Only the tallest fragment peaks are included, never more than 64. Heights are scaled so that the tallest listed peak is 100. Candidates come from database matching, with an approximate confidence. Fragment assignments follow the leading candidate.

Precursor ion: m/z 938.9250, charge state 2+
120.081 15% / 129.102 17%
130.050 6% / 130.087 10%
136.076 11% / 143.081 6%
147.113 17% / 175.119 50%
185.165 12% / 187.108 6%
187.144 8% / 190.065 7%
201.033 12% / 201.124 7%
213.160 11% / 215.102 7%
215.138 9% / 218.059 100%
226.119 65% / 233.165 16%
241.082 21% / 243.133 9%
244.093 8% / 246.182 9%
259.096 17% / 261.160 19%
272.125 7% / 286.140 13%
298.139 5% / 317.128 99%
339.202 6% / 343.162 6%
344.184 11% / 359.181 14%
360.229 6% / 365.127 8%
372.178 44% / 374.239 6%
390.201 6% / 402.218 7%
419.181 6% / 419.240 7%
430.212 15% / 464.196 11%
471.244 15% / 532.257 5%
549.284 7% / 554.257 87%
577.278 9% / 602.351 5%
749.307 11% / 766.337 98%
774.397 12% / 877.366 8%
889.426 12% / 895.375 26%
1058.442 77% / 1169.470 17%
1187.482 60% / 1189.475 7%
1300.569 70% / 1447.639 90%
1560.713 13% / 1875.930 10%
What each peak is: y1 +R = 175.12 | y4 +SYE = 554.26 | y6 +PD = 766.34 | y7 +E = 895.38 | y8 +Y = 1058.44 | y9 +E = 1187.48 | y10 +L = 1300.57 | y11 +F = 1447.64 | y12 +I = 1560.71 | b2 +GC[Carbamidomethyl] = 218.06 | b3 +V = 317.13 | b4 +I = 430.21 | b5 +F = 577.28 | y6-NH3 = 749.31 | y7-H2O = 877.37 | y9-H2O = 1169.47 | a2 = 190.07 | a4 = 402.22 | a5 = 549.28 | internal VI-CO = 185.17 | internal VI = 213.16 | internal LE-CO = 215.14 | internal IF-CO = 233.17 | internal LE = 243.13 | internal IF = 261.16 | internal VIF = 360.23 | internal FLE = 390.20 | imm. F = 120.08 | imm. Y = 136.08
Best hit: GC[Carbamidomethyl]VIFLEYEPDSYER 0.99
Mods: carbamidomethylation on C2 | Elemental formula: C84H121N19O28S | Calculated monoisotopic mass: 1875.8349 Da | Precursor error: +0.3 ppm | Intensity explained: 69% | Bonds covered: 10 of 14 | Order not fixed by the main ion series: G1-C2, P10-D11, S12-E14

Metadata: The study covers Spodoptera frugiperda and Trichoplusia ni. Sample details: strain: Sf21; material: cells; extract: tryptic peptides, high pH reversed-phase prefractionated; method: MaxQuant Andromeda peak list, HCD FTMS. The peptides result from digestion with trypsin. Charge deconvolution was applied to those fragments whose charge was readable.